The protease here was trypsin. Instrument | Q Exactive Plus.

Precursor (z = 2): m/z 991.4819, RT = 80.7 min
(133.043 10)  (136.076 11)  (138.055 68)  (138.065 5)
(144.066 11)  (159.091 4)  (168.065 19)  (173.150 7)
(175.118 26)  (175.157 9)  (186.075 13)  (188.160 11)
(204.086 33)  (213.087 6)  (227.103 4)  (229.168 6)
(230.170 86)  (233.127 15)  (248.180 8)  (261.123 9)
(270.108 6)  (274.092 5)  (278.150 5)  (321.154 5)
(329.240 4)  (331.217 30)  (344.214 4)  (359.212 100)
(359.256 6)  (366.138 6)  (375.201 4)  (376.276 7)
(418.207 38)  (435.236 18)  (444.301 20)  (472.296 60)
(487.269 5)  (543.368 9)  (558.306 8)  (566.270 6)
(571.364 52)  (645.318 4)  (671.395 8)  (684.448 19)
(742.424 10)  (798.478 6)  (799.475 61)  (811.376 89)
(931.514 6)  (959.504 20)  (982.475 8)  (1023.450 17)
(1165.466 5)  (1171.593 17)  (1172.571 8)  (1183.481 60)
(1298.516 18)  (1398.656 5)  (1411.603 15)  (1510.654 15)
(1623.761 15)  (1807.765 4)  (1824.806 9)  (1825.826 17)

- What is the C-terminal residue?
  Residue: arginine (R).

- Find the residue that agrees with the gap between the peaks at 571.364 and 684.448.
  The spacing comes out at 113.084. That corresponds to leucine or isoleucine (L/I), residue mass 113.084.

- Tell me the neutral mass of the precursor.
  The neutral mass is 1980.949 Da, from (m/z − 1.00728) × 2.

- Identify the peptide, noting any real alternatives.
  (+229.16)-EIVLDC(+57.02)PDGSTMPYR
Certainty: very high, 99%

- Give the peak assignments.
  133.043 (immonium C(cam)), 136.076 (immonium Y), 175.118 (y1), 213.087 (internal-PD), 230.170 (intact tag), 233.127 (internal-PY-28), 261.123 (internal-PY), 270.108 (internal-PDG), 321.154 (y2-17), 331.217 (a1), 359.212 (b1), 418.207 (y3-17), 435.236 (y3), 444.301 (a2), 472.296 (b2), 543.368 (a3), 566.270 (y4), 571.364 (b3), 684.448 (b4), 799.475 (b5), 811.376 (y7), 931.514 (a6), 959.504 (b6), 982.475 (prec-18^2+), 1023.450 (y9), 1165.466 (y10-18), 1171.593 (b8), 1183.481 (y10), 1298.516 (y11), 1398.656 (b11-18), 1411.603 (y12), 1510.654 (y13), 1623.761 (y14)

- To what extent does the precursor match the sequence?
  Calculated m/z 991.4817 implies an error of +0.2 ppm.